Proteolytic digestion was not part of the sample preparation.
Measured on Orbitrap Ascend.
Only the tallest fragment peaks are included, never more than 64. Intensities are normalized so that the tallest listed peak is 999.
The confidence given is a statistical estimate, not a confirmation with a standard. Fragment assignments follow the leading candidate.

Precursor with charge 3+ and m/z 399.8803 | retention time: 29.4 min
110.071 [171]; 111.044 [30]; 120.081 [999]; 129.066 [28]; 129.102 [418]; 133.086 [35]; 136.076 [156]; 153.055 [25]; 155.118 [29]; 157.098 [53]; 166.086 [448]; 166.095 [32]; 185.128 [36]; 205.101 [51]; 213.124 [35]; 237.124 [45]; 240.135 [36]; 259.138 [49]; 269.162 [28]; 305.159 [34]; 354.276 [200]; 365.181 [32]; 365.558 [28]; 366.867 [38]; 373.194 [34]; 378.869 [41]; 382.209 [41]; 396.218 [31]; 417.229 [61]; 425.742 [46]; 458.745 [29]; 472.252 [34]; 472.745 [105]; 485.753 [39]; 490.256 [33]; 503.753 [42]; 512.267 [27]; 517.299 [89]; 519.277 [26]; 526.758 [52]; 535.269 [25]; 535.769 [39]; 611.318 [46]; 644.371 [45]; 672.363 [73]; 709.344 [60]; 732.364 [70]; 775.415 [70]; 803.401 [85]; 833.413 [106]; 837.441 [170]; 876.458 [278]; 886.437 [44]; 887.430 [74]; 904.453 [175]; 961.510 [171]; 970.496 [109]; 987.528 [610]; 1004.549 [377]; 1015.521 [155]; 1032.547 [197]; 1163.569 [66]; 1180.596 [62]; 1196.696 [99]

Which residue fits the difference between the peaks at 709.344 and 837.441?
They sit 128.097 apart, and that matches lysine (K) (residue mass 128.095).

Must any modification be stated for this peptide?
No.

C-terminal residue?
F (phenylalanine).

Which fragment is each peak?
166.09 (y1); 237.12 (y2); 365.18 (y3); 709.34 (y6); 837.44 (y7); 535.27 (y9^2); 417.23 (b7^2); 961.51 (b8); 1032.55 (b9); 526.76 (y9-NH3^2); 213.12 (b2-NH3); 472.75 (b8-NH3^2); 1015.52 (b9-NH3); 1004.55 (a9); 120.08 (Imm-F)

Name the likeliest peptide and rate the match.
1. KTMKMRGQAF [firm]